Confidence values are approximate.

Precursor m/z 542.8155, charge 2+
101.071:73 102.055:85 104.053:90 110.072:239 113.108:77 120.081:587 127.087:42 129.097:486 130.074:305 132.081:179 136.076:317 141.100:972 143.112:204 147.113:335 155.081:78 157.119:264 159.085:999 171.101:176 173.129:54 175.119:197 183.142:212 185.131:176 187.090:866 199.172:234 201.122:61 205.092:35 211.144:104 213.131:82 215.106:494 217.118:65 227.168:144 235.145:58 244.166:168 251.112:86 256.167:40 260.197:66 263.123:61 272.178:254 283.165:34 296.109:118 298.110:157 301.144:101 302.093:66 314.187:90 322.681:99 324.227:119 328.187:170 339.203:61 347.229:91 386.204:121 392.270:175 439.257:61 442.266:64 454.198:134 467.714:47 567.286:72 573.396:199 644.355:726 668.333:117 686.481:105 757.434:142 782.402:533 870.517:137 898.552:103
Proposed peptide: DVLIPQIMR (90%)
Chemical formula: C48H85N13O13S | Calculated monoisotopic mass: 1083.6111 Da | Share of listed intensity explained: 17% | Bonds covered: 4 of 8 | Protein's organism: Gallus gallus | Observed mass: 1083.616 Da | Stretches of unproven order: D1-V2, P5-M8
Fragment assignments: 644.355: y5, 215.106: b2, 175.119: y1, 328.187: b3, 757.434: y6, 870.517: y7, 322.681: y5++, 104.053: imm. M, 101.071: imm. Q

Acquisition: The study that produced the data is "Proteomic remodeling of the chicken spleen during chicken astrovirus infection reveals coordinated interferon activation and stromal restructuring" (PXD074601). Sample from Gallus gallus. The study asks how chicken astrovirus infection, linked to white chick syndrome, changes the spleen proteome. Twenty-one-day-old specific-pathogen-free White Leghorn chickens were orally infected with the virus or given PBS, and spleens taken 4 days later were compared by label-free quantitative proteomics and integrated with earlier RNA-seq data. Digestion protease: trypsin. Instrument used: Q Exactive.